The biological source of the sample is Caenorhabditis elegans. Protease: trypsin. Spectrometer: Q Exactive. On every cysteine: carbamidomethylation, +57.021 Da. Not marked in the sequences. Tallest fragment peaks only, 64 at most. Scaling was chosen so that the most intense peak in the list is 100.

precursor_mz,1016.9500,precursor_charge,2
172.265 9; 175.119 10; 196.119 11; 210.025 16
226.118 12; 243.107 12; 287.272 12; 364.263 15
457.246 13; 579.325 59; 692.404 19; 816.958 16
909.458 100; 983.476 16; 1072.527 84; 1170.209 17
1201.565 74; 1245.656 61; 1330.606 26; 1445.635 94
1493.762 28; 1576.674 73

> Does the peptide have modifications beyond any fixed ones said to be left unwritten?
No modification to report.

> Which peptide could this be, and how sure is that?
LTNQMDEEYGCLGSLFR (90%)

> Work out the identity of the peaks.
y8	909.458
y12	1445.635
y9	1072.527
y10	1201.565
y13	1576.674
y5	579.325
y11	1330.606
y6	692.404
b4	457.246
int NQ	243.107
y1	175.119